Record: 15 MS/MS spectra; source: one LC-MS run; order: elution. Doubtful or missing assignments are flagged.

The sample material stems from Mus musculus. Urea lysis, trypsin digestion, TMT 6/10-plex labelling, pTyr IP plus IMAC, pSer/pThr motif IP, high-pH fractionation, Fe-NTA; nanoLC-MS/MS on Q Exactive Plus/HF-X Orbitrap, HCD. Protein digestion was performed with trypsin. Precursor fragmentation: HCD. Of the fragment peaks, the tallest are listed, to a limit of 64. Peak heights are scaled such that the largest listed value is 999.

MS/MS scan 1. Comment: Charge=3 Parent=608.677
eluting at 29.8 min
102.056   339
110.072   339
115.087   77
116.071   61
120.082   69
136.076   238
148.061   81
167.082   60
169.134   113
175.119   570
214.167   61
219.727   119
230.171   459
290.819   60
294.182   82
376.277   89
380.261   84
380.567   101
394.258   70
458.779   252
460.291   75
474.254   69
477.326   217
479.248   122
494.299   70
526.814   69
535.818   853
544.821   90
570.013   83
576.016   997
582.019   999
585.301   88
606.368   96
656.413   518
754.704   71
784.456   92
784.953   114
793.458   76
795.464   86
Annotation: {"y1": 175.119, "y4": 460.291, "y6": 656.413, "b3 2+": 394.258, "b4 2+": 458.779, "b5 2+": 494.299, "b6-H3PO4 2+": 535.818, "precursor-H3PO4 3+": 576.016, "imm. E": 102.056, "whole tag": 230.171}
Possible peptides:
1. (tmt)-K(tmt)AEEAT(ph)PVTALR - 0.99

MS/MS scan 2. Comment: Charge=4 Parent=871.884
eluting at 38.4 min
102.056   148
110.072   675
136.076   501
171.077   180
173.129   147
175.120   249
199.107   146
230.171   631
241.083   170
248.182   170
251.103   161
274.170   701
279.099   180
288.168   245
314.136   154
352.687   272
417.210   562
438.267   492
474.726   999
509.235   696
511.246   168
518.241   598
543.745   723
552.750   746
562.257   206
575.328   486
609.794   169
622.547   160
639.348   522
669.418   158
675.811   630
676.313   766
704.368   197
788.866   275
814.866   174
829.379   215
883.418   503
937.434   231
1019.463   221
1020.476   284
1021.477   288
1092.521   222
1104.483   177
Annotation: {"y1": 175.120, "y5": 639.348, "y7": 883.418, "y8": 1020.476, "y14 2+": 788.866, "b2": 438.267, "b3": 575.328, "b3 2+": 288.168, "b4": 704.368, "b4 2+": 352.687, "b5 2+": 417.210, "b6 2+": 474.726, "b7 2+": 518.241, "b10 2+": 675.811, "b12 2+": 814.866, "y17-H3PO4 2+": 937.434, "b7-H2O 2+": 509.235, "b8-H2O": 1104.483, "b8-H2O 2+": 552.750, "internal PT": 199.107, "internal DY-CO": 251.103, "internal DY": 279.099, "internal PTD": 314.136, "imm. E": 102.056, "imm. H": 110.072, "imm. Y": 136.076, "whole tag": 230.171, "b10 2+ isotope": 676.313, "y8 isotope": 1021.477}
Possible peptides:
1. (tmt)-HAHEEDSSIDYDLS(ph)PTDTAAHEDYVTTR - 0.85

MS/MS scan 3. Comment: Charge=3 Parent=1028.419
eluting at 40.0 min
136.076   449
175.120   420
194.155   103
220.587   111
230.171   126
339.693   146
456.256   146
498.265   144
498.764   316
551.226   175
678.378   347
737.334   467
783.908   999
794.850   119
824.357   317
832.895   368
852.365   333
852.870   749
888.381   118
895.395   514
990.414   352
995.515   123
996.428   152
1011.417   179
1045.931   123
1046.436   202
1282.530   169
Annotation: {"y1": 175.120, "y4": 551.226, "y6": 737.334, "y7": 824.357, "y8": 895.395, "y12": 1282.530, "b3": 678.378, "b3 2+": 339.693, "b6": 995.515, "b6 2+": 498.265, "b11-H3PO4 2+": 794.850, "b12-H3PO4 2+": 852.365, "b16-H3PO4 2+": 1045.931, "imm. Y": 136.076, "whole tag": 230.171, "b16-H3PO4 2+ isotope": 1046.436}
Possible peptides:
1. (tmt)-RYEPYGMYS(ph)DDDANSDASSVC(cam)SER - 0.90

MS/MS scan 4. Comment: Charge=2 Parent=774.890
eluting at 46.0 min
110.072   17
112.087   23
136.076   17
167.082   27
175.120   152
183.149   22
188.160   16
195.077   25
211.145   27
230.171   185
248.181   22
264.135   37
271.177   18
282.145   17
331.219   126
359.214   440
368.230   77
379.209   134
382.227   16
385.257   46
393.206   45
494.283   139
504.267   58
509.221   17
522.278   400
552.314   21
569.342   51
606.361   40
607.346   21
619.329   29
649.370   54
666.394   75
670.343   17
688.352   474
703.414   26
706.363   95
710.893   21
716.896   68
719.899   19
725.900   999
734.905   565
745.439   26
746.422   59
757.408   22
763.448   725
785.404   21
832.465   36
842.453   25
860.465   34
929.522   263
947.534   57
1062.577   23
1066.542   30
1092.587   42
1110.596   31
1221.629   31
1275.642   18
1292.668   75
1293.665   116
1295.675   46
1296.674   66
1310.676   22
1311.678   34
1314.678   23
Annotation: {"y1": 175.120, "y3": 385.257, "y5": 569.342, "y6": 666.394, "y7": 763.448, "y7 2+": 382.227, "b1": 359.214, "b2": 522.278, "b3": 619.329, "y2-NH3": 271.177, "y3-NH3": 368.230, "y5-NH3": 552.314, "y6-NH3": 649.370, "y7-H2O": 745.439, "y7-NH3": 746.422, "y8-H3PO4": 832.465, "y9-H3PO4": 929.522, "y10-H3PO4": 1092.587, "b2-H2O": 504.267, "b4-H3PO4": 688.352, "b5-H3PO4": 785.404, "b8-H3PO4": 1066.542, "a1": 331.219, "a2": 494.283, "precursor-H3PO4 2+": 725.900, "internal PL-CO": 183.149, "internal PL": 211.145, "internal PPS-H2O": 264.135, "internal PPS": 282.145, "imm. R-NH3": 112.087, "imm. Y": 136.076, "whole tag": 230.171}
Possible peptides:
1. (tmt)-EYPS(ph)PPPSPLR - 0.99

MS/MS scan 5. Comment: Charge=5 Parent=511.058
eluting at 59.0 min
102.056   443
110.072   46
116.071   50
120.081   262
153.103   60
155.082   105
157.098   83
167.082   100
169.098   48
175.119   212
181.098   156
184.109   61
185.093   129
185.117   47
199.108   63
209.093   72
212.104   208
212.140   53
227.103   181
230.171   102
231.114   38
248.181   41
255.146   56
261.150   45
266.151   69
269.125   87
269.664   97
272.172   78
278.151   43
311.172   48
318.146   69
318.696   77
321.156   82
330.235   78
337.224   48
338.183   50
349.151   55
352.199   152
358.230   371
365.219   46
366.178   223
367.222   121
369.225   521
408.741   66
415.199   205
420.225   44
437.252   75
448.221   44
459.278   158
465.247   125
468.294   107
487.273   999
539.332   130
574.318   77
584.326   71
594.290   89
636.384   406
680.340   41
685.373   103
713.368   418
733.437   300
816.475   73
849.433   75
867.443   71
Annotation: {"y1": 175.119, "y2": 272.172, "y3": 369.225, "y3 2+": 185.117, "y4": 468.294, "y5": 539.332, "y6": 636.384, "y6 2+": 318.696, "y7": 733.437, "y7 2+": 367.222, "b1": 358.230, "b2": 487.273, "b3": 584.326, "b4": 713.368, "b6": 867.443, "y2-NH3": 255.146, "y3-NH3": 352.199, "y8-H3PO4": 816.475, "y8-H3PO4 2+": 408.741, "y11-H3PO4 2+": 574.318, "b6-H2O": 849.433, "a1": 330.235, "a2": 459.278, "a4": 685.373, "internal PG": 155.082, "internal PS-CO": 157.098, "internal PS-H2O": 167.082, "internal PA": 169.098, "internal PN-CO": 184.109, "internal PS": 185.093, "internal EP-CO": 199.108, "internal EP-H2O": 209.093, "internal PN": 212.104, "internal EP": 227.103, "internal PPA": 266.151, "internal GPN": 269.125, "internal PNV": 311.172, "internal PPAV": 365.219, "internal PGPN": 366.178, "internal PGPNV": 465.247, "internal PGPNVE": 594.290, "imm. E": 102.056, "imm. F": 120.081, "whole tag": 230.171}
Possible peptides:
1. (tmt)-QEPEPGPNVEPSFT(ph)PPAVPPR - 0.98

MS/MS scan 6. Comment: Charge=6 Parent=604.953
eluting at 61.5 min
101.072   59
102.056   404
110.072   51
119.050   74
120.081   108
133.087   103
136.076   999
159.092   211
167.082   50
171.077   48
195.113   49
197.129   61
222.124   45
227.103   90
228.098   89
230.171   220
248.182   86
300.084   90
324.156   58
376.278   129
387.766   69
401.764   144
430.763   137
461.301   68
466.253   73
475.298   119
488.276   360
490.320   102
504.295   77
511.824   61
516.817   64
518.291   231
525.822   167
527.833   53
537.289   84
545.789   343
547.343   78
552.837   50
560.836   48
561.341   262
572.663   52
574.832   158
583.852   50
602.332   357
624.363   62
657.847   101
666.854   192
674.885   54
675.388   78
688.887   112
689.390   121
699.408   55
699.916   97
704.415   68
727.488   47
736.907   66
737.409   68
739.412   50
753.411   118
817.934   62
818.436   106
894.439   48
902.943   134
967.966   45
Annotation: {"y1": 376.278, "y2": 490.320, "y4": 704.415, "y5 2+": 430.763, "y6 2+": 488.276, "y7 2+": 545.789, "y8 2+": 602.332, "y9 2+": 666.854, "b3 2+": 401.764, "b4 2+": 475.298, "b5 2+": 525.822, "b6 2+": 561.341, "y9-H2O 2+": 657.847, "b5-H2O 2+": 516.817, "b8-H3PO4 2+": 688.887, "b9-H3PO4 2+": 753.411, "b10-H3PO4 2+": 817.934, "imm. E": 102.056, "imm. F": 120.081, "imm. Y": 136.076, "imm. W": 159.092, "whole tag": 230.171, "b8-H3PO4 2+ isotope": 689.390, "b10-H3PO4 2+ isotope": 818.436}
Possible peptides:
1. (tmt)-K(tmt)NTFTAWS(ph)EEDS(ph)DYEIDDRDVNK(tmt) - 0.50
2. (tmt)-K(tmt)NTFTAWS(ph)EEDSDY(ph)EIDDRDVNK(tmt) - 0.40

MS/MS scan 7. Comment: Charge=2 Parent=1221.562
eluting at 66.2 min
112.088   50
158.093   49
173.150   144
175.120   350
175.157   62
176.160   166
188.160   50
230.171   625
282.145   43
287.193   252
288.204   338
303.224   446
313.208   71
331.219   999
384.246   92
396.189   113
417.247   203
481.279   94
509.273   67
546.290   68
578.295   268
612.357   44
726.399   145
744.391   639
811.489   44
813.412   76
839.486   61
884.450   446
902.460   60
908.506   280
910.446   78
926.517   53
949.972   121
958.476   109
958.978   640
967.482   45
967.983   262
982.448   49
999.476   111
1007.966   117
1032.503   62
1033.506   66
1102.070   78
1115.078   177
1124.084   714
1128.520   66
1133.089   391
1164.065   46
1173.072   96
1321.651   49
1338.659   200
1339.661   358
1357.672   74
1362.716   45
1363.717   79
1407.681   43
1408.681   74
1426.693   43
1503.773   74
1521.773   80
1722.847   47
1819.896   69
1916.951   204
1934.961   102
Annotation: {"y1": 175.120, "y2": 288.204, "y3": 417.247, "y4": 546.290, "y6": 744.391, "b1": 331.219, "b4": 612.357, "b5": 726.399, "b6": 839.486, "y1-NH3": 158.093, "y7-H3PO4": 813.412, "y8-H3PO4": 884.450, "y9-H3PO4": 999.476, "y10-H3PO4": 1128.520, "y12-H3PO4": 1338.659, "b7-H3PO4": 908.506, "b11-H3PO4": 1362.716, "a1": 303.224, "a6": 811.489, "internal PPS": 282.145, "internal PPSN": 396.189, "internal PPSNL": 509.273, "imm. R-NH3": 112.088, "whole tag": 230.171}
Possible peptides:
1. (tmt)-TPPSNLS(ph)PIEDAS(ph)PTEELR - 0.99

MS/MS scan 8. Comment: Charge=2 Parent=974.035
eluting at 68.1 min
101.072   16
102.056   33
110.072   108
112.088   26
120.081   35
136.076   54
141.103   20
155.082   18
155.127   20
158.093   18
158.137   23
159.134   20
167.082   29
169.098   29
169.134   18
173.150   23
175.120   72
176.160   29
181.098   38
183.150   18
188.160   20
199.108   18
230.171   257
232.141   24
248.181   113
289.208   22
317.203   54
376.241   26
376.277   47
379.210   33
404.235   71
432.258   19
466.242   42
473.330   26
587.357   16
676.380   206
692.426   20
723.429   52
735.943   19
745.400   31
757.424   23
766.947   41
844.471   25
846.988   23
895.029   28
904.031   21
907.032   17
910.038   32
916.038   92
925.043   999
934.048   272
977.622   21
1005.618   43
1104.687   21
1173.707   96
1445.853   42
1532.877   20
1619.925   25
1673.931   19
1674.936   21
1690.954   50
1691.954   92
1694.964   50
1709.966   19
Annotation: {"y1": 175.120, "y2": 232.141, "y3": 379.210, "y4": 466.242, "y6": 676.380, "b1": 317.203, "b2": 404.235, "b5": 1005.618, "b6": 1104.687, "y1-NH3": 158.093, "y7-H3PO4": 745.400, "y8-H3PO4": 844.471, "y11-H3PO4": 1445.853, "y11-H3PO4 2+": 723.429, "y12-H3PO4": 1532.877, "y12-H3PO4 2+": 766.947, "b7-H3PO4": 1173.707, "b7-H3PO4 2+": 587.357, "b9-H3PO4 2+": 692.426, "b10-H3PO4 2+": 735.943, "a1": 289.208, "a2": 376.241, "a5": 977.622, "precursor-H3PO4 2+": 925.043, "imm. R-NH3": 112.088, "imm. F": 120.081, "whole tag": 230.171}
Possible peptides:
1. (tmt)-SSPFK(tmt)VS(ph)PLSFGR - 0.99

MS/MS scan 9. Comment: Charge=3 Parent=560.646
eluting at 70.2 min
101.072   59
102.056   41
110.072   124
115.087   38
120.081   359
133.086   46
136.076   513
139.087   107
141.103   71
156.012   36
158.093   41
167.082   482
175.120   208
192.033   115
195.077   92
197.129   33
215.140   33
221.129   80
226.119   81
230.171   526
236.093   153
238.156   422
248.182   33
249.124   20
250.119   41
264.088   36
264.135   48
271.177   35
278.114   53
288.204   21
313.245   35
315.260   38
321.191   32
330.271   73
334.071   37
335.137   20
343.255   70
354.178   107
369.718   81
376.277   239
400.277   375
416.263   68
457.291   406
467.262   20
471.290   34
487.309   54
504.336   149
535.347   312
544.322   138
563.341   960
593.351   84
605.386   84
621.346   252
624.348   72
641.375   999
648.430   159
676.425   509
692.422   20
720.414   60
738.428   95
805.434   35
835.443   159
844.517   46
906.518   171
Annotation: {"y1": 175.120, "y2": 288.204, "y3": 416.263, "y4": 544.322, "y5": 641.375, "y5 2+": 321.191, "y6": 738.428, "y6 2+": 369.718, "b1": 343.255, "b2": 400.277, "b3": 563.341, "b4": 676.425, "y1-NH3": 158.093, "y2-NH3": 271.177, "y5-NH3": 624.348, "y8-H3PO4": 906.518, "b6-H3PO4": 844.517, "a1": 315.260, "a3": 535.347, "a4": 648.430, "internal PQ": 226.119, "internal PQQ": 354.178, "internal PQQI": 467.262, "imm. Q": 101.072, "imm. Y": 136.076, "whole tag": 230.171}
Possible peptides:
1. (tmt)-LGYLVS(ph)PPQQIR - 0.99

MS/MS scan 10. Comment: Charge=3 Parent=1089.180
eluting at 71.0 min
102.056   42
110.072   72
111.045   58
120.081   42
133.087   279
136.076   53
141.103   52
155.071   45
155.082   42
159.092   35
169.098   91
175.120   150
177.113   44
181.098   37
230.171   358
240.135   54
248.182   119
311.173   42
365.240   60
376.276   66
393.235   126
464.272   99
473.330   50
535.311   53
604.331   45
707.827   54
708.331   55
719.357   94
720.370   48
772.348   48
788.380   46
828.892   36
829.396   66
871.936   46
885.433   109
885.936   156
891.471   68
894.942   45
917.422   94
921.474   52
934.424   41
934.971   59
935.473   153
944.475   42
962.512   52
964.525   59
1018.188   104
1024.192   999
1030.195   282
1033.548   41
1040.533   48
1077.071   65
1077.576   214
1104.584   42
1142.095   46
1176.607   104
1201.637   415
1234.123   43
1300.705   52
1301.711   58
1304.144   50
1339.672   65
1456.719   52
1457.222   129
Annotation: {"y1": 175.120, "y8": 891.471, "y9": 962.512, "y10": 1033.548, "y11": 1104.584, "y12": 1201.637, "y13": 1300.705, "y20 2+": 1077.071, "b1": 393.235, "b2": 464.272, "b3": 535.311, "y6-NH3": 720.370, "b4-H3PO4": 604.331, "b5-H3PO4": 719.357, "b14-H3PO4 2+": 934.424, "a1": 365.240, "internal PAA": 240.135, "internal PAAA": 311.173, "imm. E": 102.056, "imm. Y": 136.076, "whole tag": 230.171, "y13 isotope": 1301.711}
Possible peptides:
1. (tmt)-YAAS(ph)DS(ph)EPERDELLVPAAAGPYATVQR - 0.99

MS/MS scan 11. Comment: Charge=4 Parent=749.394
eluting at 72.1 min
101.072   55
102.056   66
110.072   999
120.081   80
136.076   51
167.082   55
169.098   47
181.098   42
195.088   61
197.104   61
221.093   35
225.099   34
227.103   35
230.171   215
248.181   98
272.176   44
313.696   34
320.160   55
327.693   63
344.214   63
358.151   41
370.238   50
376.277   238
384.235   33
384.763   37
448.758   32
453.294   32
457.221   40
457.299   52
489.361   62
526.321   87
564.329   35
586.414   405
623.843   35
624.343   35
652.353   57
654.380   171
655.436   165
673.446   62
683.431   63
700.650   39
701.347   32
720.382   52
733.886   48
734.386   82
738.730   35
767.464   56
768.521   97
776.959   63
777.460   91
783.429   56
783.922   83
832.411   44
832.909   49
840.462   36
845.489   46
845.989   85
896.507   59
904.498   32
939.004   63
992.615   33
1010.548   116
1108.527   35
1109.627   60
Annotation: {"y1": 376.277, "y2": 489.361, "y3": 586.414, "b1": 344.214, "b2": 457.299, "b7": 1108.527, "b10 2+": 701.347, "b12 2+": 832.411, "y4-H3PO4": 655.436, "y5-H3PO4": 768.521, "y5-H3PO4 2+": 384.763, "y6-H3PO4 2+": 453.294, "y7-H3PO4": 992.615, "y12-H3PO4 2+": 776.959, "y13-H3PO4 2+": 845.489, "b3-H3PO4": 526.321, "b4-H3PO4": 654.380, "b5-H3PO4": 767.464, "b6-H3PO4": 896.507, "b7-H3PO4": 1010.548, "b8-H3PO4": 1109.627, "b9-H3PO4 2+": 623.843, "b10-H3PO4 2+": 652.353, "b11-H3PO4 2+": 733.886, "internal HG": 195.088, "internal SH-CO": 197.104, "internal GY": 221.093, "internal SH": 225.099, "internal GYV": 320.160, "internal HGY": 358.151, "internal VHGY": 457.221, "imm. Q": 101.072, "imm. E": 102.056, "imm. H": 110.072, "imm. Y": 136.076, "whole tag": 230.171, "b9-H3PO4 2+ isotope": 624.343, "b11-H3PO4 2+ isotope": 734.386, "y12-H3PO4 2+ isotope": 777.460, "b12 2+ isotope": 832.909, "y13-H3PO4 2+ isotope": 845.989}
Possible peptides:
1. (tmt)-NLS(ph)QIENVHGYVLQSHIS(ph)PLK(tmt) - 0.98

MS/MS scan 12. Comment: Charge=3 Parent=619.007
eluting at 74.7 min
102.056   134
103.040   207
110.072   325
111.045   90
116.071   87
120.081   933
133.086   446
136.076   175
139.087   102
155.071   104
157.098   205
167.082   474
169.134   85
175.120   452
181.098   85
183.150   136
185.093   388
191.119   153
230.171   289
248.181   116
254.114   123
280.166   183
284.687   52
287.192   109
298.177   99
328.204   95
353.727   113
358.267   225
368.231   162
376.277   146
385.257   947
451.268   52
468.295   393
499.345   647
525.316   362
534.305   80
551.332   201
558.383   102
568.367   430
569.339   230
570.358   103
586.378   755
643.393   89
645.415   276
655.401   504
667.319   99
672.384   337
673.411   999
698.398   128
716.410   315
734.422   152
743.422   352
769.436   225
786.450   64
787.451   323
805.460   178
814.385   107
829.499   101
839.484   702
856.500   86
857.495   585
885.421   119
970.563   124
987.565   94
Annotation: {"y1": 175.120, "y3": 385.257, "y5": 667.319, "y6": 814.385, "y7": 885.421, "b1": 287.192, "b3": 499.345, "b4": 586.378, "b5": 673.411, "b7": 857.495, "y3-NH3": 368.231, "y4-H3PO4": 468.295, "y5-H3PO4": 569.339, "y6-H3PO4": 716.410, "y7-H3PO4": 787.451, "y9-H3PO4": 987.565, "b4-H2O": 568.367, "b5-H2O": 655.401, "b7-H2O": 839.484, "a2": 358.267, "a4": 558.383, "a5": 645.415, "a7": 829.499, "internal SP-CO": 157.098, "internal SP-H2O": 167.082, "internal SP": 185.093, "internal PSL-H2O": 280.166, "internal PSL": 298.177, "imm. F": 120.081, "whole tag": 230.171}
Possible peptides:
1. (tmt)-GVLSSPSLAFTT(ph)PIR - 0.95

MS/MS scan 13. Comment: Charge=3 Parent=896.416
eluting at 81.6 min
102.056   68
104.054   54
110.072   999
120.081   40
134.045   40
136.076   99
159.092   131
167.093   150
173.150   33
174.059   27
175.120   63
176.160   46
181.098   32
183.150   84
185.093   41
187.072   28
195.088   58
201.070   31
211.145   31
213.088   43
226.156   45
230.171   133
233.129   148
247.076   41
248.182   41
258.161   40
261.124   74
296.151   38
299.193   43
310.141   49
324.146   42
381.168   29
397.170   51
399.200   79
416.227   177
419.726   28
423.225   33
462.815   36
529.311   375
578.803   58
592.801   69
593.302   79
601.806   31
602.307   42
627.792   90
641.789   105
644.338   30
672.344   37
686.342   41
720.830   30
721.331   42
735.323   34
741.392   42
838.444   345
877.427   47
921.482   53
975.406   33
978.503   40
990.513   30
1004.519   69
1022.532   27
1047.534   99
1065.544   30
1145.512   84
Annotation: {"y1": 175.120, "y4": 416.227, "y5": 529.311, "y6": 644.338, "y7": 741.392, "y8": 838.444, "y8 2+": 419.726, "b1": 397.170, "b7": 975.406, "b9": 1145.512, "b10 2+": 641.789, "y4-NH3": 399.200, "y9-H3PO4": 921.482, "y10-H3PO4": 1022.532, "b7-H3PO4": 877.427, "b8-H3PO4": 990.513, "b9-H3PO4": 1047.534, "b10-H3PO4 2+": 592.801, "internal GH-CO": 167.093, "internal IP-CO": 183.150, "internal PD-CO": 185.093, "internal GH": 195.088, "internal IP": 211.145, "internal PD": 213.088, "internal HW-CO": 296.151, "internal PPD": 310.141, "internal HW": 324.146, "internal GHW": 381.168, "internal PPDI": 423.225, "imm. E": 102.056, "imm. H": 110.072, "imm. F": 120.081, "imm. W": 159.092, "whole tag": 230.171, "b10-H3PO4 2+ isotope": 593.302}
Possible peptides:
1. (tmt)-S(ph)FGSGTELGHWVTT(ph)PPDIPGSR - 0.90

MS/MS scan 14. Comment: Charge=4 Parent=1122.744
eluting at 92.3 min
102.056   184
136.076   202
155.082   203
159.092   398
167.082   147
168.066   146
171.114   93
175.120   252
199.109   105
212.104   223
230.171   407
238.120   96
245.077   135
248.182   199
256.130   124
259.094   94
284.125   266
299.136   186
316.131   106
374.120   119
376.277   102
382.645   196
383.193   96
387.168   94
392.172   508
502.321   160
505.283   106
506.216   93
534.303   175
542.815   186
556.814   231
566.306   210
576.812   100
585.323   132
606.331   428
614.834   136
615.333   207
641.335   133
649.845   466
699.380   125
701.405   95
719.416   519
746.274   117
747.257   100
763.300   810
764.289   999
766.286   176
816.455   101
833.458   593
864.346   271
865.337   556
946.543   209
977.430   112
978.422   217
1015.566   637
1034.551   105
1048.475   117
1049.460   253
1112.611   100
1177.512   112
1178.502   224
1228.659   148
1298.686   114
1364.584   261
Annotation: {"y1": 175.120, "y3": 392.172, "y4": 506.216, "y6": 763.300, "y7": 864.346, "y8": 977.430, "y9": 1048.475, "y10": 1177.512, "b3": 505.283, "b4": 606.331, "b5": 719.416, "b6": 833.458, "b7": 946.543, "y6-NH3": 746.274, "b5-H2O": 701.405, "b8-H3PO4": 1015.566, "b9-H3PO4": 1112.611, "b11-H3PO4": 1298.686, "internal GPT-H2O": 238.120, "internal GPT": 256.130, "internal PGE": 284.125, "internal PNS": 299.136, "internal EDE": 374.120, "internal PGEV": 383.193, "internal WEA": 387.168, "imm. E": 102.056, "imm. W": 159.092, "whole tag": 230.171}
Possible peptides:
1. (tmt)-TSSTINLS(ph)PGEVEDEEEDPNSC(cam)GPTGLWEALTPC(cam)NGC(cam)R - 0.90

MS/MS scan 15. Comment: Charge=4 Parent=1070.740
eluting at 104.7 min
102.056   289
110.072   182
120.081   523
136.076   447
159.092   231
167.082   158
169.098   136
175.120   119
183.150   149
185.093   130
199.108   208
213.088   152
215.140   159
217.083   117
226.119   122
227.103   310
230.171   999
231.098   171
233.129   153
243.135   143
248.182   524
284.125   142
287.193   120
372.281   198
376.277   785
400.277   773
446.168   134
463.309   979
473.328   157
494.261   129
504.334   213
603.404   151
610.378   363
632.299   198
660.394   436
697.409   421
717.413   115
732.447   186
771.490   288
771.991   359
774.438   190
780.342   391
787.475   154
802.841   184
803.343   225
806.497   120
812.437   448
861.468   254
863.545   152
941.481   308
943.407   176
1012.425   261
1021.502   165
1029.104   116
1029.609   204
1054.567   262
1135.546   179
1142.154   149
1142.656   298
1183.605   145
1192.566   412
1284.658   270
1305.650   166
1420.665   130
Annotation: {"y1": 376.277, "y2": 463.309, "y3": 610.378, "y4": 697.409, "y5": 812.437, "y6": 941.481, "y7": 1054.567, "y8": 1183.605, "y9": 1284.658, "b1": 287.193, "b2": 400.277, "b4": 660.394, "b5": 717.413, "b6": 774.438, "b7": 861.468, "b8": 1021.502, "b10": 1135.546, "b11": 1192.566, "b12": 1305.650, "b13": 1420.665, "a2": 372.281, "internal TE-H2O": 213.088, "internal IT": 215.140, "internal TE": 231.098, "internal EL": 243.135, "imm. E": 102.056, "imm. F": 120.081, "imm. Y": 136.076, "whole tag": 230.171}
Possible peptides:
1. (tmt)-GLPYGGSC(cam)GGGIDGGGSS(ph)VTTSGEFSNDITELEDSFSK(tmt) - 0.20
2. (tmt)-GLPYGGSC(cam)GGGIDGGGS(ph)SVTTSGEFSNDITELEDSFSK(tmt) - 0.20
3. (tmt)-GLPYGGSC(cam)GGGIDGGGSSVTTS(ph)GEFSNDITELEDSFSK(tmt) - 0.15
4. (tmt)-GLPYGGSC(cam)GGGIDGGGSSVTTSGEFS(ph)NDITELEDSFSK(tmt) - 0.15